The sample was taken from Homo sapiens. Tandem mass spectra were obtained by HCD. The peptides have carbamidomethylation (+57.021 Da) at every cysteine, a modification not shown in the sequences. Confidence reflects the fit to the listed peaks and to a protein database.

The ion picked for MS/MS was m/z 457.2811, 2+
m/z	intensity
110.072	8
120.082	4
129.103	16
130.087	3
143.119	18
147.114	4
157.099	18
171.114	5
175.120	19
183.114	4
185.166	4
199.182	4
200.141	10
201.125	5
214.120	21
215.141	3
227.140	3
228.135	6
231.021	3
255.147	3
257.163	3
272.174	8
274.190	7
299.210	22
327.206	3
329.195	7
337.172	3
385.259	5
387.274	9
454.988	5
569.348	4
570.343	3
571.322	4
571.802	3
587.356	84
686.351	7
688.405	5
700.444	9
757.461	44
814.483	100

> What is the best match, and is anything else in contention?
VGGIEALVR
P(correct): 0.99
Other contenders: -

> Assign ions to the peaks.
[(814.483, "y8"), (587.356, "y5"), (757.461, "y7"), (299.210, "a4"), (214.120, "b3"), (175.120, "y1"), (157.099, "b2"), (143.119, "internal GI-CO"), (129.103, "a2"), (700.444, "y6"), (387.274, "y3"), (274.190, "y2"), (228.135, "internal GGI"), (171.114, "internal GI"), (569.348, "y5-H2O"), (257.163, "y2-NH3"), (327.206, "b4")]

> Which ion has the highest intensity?
m/z 814.483 is y8: the last 8 residues (GGIEALVR), charge 1+.

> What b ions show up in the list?
b2, b3 and b4.

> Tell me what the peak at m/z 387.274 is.
Ion y3 is the peak at m/z 387.274: the last 3 residues (LVR), charge 1+.